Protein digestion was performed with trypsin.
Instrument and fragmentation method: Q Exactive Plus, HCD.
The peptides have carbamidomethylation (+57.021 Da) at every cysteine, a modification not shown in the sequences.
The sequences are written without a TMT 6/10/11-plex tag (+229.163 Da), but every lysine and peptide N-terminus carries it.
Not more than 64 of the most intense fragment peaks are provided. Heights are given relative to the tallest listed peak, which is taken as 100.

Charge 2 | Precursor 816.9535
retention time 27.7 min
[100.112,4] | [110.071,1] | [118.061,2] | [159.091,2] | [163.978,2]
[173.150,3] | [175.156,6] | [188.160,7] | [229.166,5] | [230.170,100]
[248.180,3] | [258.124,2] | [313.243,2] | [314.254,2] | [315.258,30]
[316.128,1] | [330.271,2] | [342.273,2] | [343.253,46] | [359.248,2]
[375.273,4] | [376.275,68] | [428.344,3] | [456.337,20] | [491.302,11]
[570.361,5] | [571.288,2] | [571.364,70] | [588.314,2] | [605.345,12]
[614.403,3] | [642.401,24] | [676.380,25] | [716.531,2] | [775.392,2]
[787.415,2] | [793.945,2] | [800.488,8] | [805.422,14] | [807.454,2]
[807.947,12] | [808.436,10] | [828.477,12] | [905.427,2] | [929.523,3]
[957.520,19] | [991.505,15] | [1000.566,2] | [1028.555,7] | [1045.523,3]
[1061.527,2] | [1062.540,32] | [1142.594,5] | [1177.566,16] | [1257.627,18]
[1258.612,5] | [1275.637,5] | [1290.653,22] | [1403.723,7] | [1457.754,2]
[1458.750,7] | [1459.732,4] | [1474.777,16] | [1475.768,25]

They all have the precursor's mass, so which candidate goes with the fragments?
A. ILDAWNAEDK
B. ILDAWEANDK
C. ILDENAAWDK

Result: B, ILDAWEANDK. Matched b and y ions by option: 14 for A, 18 for B and 10 for C.

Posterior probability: 99%
Ions assigned:
m/z 376.28: y1
m/z 491.30: y2
m/z 605.35: y3
m/z 676.38: y4
m/z 805.42: y5
m/z 991.51: y6
m/z 1062.54: y7
m/z 1177.57: y8
m/z 1290.65: y9
m/z 343.25: b1
m/z 456.34: b2
m/z 571.36: b3
m/z 642.40: b4
m/z 828.48: b5
m/z 957.52: b6
m/z 1028.56: b7
m/z 1142.59: b8
m/z 1257.63: b9
m/z 359.25: y1-NH3
m/z 588.31: y3-NH3
m/z 787.42: y5-H2O
m/z 315.26: a1
m/z 428.34: a2
m/z 614.40: a4
m/z 800.49: a5
m/z 929.52: a6
m/z 1000.57: a7
m/z 807.95: parent-H2O²⁺
m/z 808.44: parent-NH3²⁺
m/z 258.12: int. AW
m/z 316.13: int. WE
m/z 159.09: imm(W)
m/z 230.17: whole tag